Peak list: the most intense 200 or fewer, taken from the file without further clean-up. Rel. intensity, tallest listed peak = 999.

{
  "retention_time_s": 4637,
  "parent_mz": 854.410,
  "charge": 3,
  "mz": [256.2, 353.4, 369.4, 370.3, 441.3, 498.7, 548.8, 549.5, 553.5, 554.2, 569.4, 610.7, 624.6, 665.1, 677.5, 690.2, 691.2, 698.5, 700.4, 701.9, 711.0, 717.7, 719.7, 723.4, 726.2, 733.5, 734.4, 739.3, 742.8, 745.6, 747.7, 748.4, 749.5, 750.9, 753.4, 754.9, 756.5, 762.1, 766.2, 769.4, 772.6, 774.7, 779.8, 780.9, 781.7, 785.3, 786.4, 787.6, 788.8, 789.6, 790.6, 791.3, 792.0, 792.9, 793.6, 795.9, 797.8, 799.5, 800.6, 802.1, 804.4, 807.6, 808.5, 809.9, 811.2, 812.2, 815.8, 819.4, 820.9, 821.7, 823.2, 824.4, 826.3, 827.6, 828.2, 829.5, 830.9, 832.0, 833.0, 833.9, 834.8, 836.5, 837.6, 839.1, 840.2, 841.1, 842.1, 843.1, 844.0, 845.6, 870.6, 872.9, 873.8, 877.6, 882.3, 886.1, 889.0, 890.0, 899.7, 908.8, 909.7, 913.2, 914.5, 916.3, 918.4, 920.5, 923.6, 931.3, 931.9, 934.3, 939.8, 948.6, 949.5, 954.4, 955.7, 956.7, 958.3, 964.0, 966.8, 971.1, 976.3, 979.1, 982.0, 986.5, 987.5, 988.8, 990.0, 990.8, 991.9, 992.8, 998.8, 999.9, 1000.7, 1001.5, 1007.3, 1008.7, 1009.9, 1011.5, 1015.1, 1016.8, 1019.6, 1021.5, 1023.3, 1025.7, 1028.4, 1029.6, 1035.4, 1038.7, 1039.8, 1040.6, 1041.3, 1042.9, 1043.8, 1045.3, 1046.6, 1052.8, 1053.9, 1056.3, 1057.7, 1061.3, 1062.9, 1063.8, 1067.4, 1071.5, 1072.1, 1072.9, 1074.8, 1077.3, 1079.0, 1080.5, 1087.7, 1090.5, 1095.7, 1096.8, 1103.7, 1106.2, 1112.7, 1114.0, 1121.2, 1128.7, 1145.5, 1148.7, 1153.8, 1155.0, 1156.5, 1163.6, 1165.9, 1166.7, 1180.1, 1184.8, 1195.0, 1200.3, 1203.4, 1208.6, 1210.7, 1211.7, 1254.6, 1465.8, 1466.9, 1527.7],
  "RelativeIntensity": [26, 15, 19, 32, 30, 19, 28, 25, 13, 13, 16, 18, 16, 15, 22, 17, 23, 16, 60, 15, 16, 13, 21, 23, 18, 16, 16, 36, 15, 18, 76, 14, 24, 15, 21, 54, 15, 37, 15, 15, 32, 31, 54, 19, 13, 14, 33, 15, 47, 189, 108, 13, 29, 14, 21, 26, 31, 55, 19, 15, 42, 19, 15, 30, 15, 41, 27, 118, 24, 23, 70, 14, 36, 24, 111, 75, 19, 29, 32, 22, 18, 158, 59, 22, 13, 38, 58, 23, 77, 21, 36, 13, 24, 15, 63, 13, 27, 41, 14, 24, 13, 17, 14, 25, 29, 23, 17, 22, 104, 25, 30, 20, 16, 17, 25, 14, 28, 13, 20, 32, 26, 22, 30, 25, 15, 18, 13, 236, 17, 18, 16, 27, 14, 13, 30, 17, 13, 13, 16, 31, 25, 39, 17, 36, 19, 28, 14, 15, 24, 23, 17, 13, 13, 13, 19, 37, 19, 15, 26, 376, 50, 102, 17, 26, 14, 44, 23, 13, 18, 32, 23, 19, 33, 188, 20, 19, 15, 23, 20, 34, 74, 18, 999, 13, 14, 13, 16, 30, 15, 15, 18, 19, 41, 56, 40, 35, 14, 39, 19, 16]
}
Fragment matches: b2 (256.2) | b3 (370.3) | b4 (441.3) | y5 (700.4) | y6 (799.5) | y6 isotope (800.6) | y7 (870.6) | b17 2+ (931.9) | y18 2+ (1061.3) | y9 or y19 2+ (1096.8) | y20 2+ (1153.8) | b13 (1465.8) | b13 isotope (1466.9)
Proposed peptide: [Carbamidomethyl]-VVNAPIFHVNSDDPEAVMYVC[Carbamidomethyl]K
How sure: probable, 85%
Modified residues: carbamidomethylation on the N-terminus and carbamidomethylation on C21; Monoisotopic mass: 2560.2090 Da; Share of listed intensity explained: 27%; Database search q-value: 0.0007; Protein match: 2-oxoglutarate dehydrogenase complex component E1 (Ogdh, Q60597); Protein positions: 467-488

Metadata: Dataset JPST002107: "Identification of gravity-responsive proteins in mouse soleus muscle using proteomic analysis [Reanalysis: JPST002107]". The sample derives from Mus musculus. Digestion of the proteins employed trypsin. Fragmentation was carried out by CID, with LTQ Orbitrap Elite as the instrument. Fragments were measured at unit resolution, so match them within 0.5 m/z.